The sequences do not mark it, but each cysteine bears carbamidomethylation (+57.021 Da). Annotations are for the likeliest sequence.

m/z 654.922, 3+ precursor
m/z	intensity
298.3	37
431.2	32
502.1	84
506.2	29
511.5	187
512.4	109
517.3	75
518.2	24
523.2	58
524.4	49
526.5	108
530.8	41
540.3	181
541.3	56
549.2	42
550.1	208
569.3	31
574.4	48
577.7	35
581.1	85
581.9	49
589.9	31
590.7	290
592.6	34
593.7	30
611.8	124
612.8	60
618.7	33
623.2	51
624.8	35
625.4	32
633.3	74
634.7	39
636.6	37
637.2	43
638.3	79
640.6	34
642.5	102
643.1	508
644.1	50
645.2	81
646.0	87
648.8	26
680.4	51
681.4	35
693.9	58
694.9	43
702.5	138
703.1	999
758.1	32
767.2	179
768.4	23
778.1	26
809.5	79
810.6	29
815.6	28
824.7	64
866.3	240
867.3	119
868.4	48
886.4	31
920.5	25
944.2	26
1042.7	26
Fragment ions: {"b4": 431.2, "y8^2+ or y4-18": 502.1, "y13^3+": 511.5, "y9^2+": 530.8, "b10-18^2+": 540.3, "y14^3+": 550.1, "y10^2+": 574.4, "b12^2+": 642.5, "y11-18^2+": 645.2, "y5": 680.4, "y12^2+": 703.1, "y13^2+": 767.2, "y7": 866.3, "y7 13C": 867.3}
Top candidate: EGEDKPCSGHGECQCGR [99%]
Molecular formula: C73H115N27O31S3
Intensity explained: 44%
Bond coverage: 7 of 16
Organism: Mus musculus
Observed mass: 1961.744 Da
Stretches of unproven order: E1-E3, P6-C7, G9-H10, G11-E12, C13-R17

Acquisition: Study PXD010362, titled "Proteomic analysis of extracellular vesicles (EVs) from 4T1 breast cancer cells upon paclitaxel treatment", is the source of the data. The analysed material came from Mus musculus. Sample details: strain: 4T1; material: extracellular vesicles; treatment: paclitaxel; time: 72 h; medium: EV-depleted medium with 5% FBS. Mass spectrometer: LTQ Orbitrap Elite. Expect fragment mass errors of up to 0.5 m/z.